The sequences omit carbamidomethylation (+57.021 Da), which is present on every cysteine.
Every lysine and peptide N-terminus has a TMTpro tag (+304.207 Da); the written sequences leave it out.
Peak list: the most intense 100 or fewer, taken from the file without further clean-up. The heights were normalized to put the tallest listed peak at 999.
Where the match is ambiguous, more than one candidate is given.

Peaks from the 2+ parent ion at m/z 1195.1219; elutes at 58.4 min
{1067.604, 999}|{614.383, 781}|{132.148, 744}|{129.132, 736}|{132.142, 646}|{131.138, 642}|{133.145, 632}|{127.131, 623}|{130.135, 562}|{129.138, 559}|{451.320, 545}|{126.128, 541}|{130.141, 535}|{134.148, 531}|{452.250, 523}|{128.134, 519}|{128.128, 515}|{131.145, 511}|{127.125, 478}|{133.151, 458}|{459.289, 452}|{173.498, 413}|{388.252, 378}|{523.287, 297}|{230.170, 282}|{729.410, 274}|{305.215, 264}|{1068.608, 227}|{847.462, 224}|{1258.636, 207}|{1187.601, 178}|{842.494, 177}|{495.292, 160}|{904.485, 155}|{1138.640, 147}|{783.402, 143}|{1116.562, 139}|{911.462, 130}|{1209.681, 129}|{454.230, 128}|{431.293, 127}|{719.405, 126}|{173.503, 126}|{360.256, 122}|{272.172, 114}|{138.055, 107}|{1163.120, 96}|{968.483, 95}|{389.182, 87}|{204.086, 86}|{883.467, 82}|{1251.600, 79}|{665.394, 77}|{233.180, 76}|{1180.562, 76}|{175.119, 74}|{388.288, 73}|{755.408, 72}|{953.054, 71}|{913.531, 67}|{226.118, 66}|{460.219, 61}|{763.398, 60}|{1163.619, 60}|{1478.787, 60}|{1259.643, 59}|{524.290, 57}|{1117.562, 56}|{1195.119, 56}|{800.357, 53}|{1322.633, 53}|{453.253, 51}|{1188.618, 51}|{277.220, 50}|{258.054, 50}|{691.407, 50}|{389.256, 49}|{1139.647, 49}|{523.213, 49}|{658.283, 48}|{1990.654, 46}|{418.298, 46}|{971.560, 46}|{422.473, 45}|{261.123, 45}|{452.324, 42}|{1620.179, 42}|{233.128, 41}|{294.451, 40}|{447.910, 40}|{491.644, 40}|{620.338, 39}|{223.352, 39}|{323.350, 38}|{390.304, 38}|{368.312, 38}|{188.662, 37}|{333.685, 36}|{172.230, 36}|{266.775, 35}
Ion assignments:
ion	m/z
y1 +K	451.320
y2 +Y	614.383
y3 +D	729.410
y4 +L	842.494
y5 +A	913.531
y7 +PG	1067.604
y8 +A	1138.640
y9 +A	1209.681
y12 +GPD	1478.787
b1 +M[Oxidation]	452.250
b2 +A	523.287
b3 +P	620.338
b4 +Y	783.402
b5 +Q	911.462
b6 +G	968.483
b8 +PD	1180.562
b9 +A	1251.600
b10 +A	1322.633
b2-CH4SO	459.289
b4-CH4SO	719.405
b5-CH4SO	847.462
b6-CH4SO	904.485
b8-CH4SO	1116.562
b9-CH4SO	1187.601
b10-CH4SO	1258.636
a2	495.292
a4	755.408
a5	883.467
parent-CH4SO^2+	1163.120
parent^2+	1195.119
int. APG	226.118
int. PY-CO	233.128
int. PY	261.123
int. PYQ	389.182
int. PGALD	454.230
int. APYQ	460.219
int. PYQGPD	658.283
tag ion	305.215
tag reporter	126.128
tag reporter	127.125
tag reporter	127.131
tag reporter	128.128
tag reporter	128.134
tag reporter	129.132
tag reporter	129.138
tag reporter	130.135
tag reporter	130.141
tag reporter	131.138
tag reporter	131.145
tag reporter	132.142
tag reporter	132.148
tag reporter	133.145
tag reporter	133.151
tag reporter	134.148
y1 iso1	452.324
b1 iso1	453.253
b2 iso1	524.290
y7 iso1	1068.608
b8-CH4SO iso1	1117.562
y8 iso1	1139.647
parent-CH4SO^2+ iso1	1163.619
b10-CH4SO iso1	1259.643
Top candidate: M[Oxidation]APYQGPDAAPGALDYK
Probability correct: 99%
Modified residues: oxidation on M1; Elemental formula: C95[13C]14H167N21[15N]4O32S; Calculated monoisotopic mass: 2388.2281 Da; Precursor mass error: +0.5 ppm; Precursor neutral mass: 2388.229 Da; Order taken from the database: P7-D8, P11-G12

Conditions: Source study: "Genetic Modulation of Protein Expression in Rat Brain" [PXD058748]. The biological source of the sample is Rattus norvegicus. Sample details: material: whole brain. Peptides were generated by digestion with trypsin. Spectra were acquired by HCD fragmentation; the instrument was Orbitrap Fusion.